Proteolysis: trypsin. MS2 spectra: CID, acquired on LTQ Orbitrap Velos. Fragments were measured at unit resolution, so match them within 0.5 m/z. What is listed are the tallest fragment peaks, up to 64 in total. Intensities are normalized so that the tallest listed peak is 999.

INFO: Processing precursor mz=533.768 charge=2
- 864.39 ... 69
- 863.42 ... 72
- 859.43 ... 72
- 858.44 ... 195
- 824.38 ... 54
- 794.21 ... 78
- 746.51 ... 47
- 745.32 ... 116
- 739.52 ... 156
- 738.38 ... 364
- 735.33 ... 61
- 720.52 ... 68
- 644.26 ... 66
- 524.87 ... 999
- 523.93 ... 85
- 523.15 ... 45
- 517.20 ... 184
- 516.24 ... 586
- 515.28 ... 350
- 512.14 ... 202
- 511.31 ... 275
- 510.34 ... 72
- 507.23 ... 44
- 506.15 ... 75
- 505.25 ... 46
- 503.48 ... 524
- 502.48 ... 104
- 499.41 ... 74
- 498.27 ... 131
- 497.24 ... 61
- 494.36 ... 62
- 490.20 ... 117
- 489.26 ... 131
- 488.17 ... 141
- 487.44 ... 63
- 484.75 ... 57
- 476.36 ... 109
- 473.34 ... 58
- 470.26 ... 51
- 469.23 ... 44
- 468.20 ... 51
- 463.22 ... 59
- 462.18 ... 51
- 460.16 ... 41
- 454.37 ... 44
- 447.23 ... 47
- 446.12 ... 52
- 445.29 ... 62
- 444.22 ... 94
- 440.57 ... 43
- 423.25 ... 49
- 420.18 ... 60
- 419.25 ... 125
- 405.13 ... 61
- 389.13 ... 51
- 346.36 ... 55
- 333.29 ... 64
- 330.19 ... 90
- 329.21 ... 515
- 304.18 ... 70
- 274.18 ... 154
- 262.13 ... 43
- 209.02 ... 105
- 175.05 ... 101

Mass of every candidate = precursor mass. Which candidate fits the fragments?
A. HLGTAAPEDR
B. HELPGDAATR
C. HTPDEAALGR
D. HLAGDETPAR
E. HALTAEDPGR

The answer is E. Matched b and y ions by option: 5 for A, 2 for B, 2 for C, 4 for D and 10 for E.

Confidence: 99%
Peak annotations: y_1+ = 175.05; b_2+ = 209.02; b_3-H2O+ = 304.18; y_3+ = 329.21; b_4-H2O+ = 405.13; b_4+ = 423.25; y_4+ = 444.22; b_5+ = 494.36; parent-H2O++ = 524.87; y_6+ = 644.26; b_7+ = 738.38; b_7+ iso1 = 739.52; y_7+ = 745.32; y_7+ iso1 = 746.51; y_8+ = 858.44; y_8+ iso1 = 859.43